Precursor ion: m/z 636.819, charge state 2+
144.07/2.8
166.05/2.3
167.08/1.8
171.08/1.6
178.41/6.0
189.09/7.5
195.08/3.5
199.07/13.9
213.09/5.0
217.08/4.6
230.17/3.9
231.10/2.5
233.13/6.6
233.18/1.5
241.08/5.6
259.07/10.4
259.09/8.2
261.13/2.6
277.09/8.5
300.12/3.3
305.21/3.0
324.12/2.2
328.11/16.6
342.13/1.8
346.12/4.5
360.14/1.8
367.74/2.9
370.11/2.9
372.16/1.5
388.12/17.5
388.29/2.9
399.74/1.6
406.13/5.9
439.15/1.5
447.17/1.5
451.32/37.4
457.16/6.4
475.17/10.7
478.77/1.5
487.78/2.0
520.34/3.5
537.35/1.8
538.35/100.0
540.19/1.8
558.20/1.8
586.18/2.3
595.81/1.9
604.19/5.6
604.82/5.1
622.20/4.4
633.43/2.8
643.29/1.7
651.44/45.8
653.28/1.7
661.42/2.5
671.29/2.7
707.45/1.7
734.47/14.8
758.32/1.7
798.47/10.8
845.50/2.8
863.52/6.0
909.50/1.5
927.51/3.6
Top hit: DTEEM[Oxidation]LSK[TMTpro]
Match confidence: very high
Alternative assignments: none
Calculated mass: 1271.6240 Da
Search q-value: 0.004
Protein: Charged multivesicular body protein 4b (CHMP4B, Q9H444)
Location: 31-38
Organism: Homo sapiens
Neutral mass: 1271.623 Da
Ions assigned:
144.07/2.8 [?]
166.05/2.3 [?]
167.08/1.8 [?]
171.08/1.6 [?]
178.41/6.0 [?]
189.09/7.5 [a2]
195.08/3.5 [?]
199.07/13.9 [b2-18]
213.09/5.0 [internal TE-18]
217.08/4.6 [b2]
230.17/3.9 [?]
231.10/2.5 [internal TE]
233.13/6.6 [internal M[Oxidation]L-28]
233.18/1.5 [?]
241.08/5.6 [internal EE-18]
259.07/10.4 [internal EM[Oxidation]-18]
259.09/8.2 [internal EE]
261.13/2.6 [internal M[Oxidation]L]
277.09/8.5 [internal EM[Oxidation]]
300.12/3.3 [?]
305.21/3.0 [cleaved tag]
324.12/2.2 [?]
328.11/16.6 [b3-18]
342.13/1.8 [internal TEE-18]
346.12/4.5 [b3]
360.14/1.8 [internal TEE]
367.74/2.9 [y4-64^2+]
370.11/2.9 [?]
372.16/1.5 [?]
388.12/17.5 [internal EEM[Oxidation]-18]
388.29/2.9 [?]
399.74/1.6 [y4^2+]
406.13/5.9 [internal EEM[Oxidation]]
439.15/1.5 [?]
447.17/1.5 [a4]
451.32/37.4 [y1]
457.16/6.4 [b4-18]
475.17/10.7 [b4]
478.77/1.5 [?]
487.78/2.0 [?]
520.34/3.5 [y2-18]
537.35/1.8 [?]
538.35/100.0 [y2]
540.19/1.8 [?]
558.20/1.8 [b5-64]
586.18/2.3 [?]
595.81/1.9 [?]
604.19/5.6 [b5-18]
604.82/5.1 [precursor-64^2+]
622.20/4.4 [b5]
633.43/2.8 [y3-18]
643.29/1.7 [?]
651.44/45.8 [y3]
653.28/1.7 [?]
661.42/2.5 [?]
671.29/2.7 [b6-64]
707.45/1.7 [?]
734.47/14.8 [y4-64]
758.32/1.7 [b7-64]
798.47/10.8 [y4]
845.50/2.8 [?]
863.52/6.0 [y5-64]
909.50/1.5 [y5-18]
927.51/3.6 [y5]

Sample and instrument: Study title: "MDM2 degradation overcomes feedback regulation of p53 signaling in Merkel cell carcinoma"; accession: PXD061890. The sample was obtained from Homo sapiens. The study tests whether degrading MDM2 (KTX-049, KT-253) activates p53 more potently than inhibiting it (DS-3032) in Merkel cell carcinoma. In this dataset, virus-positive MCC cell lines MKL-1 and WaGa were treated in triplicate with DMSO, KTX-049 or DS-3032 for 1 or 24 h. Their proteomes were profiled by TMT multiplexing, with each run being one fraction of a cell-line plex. Digestion protease: trypsin. Fragmentation was carried out by HCD, with Orbitrap Fusion Lumos as the instrument.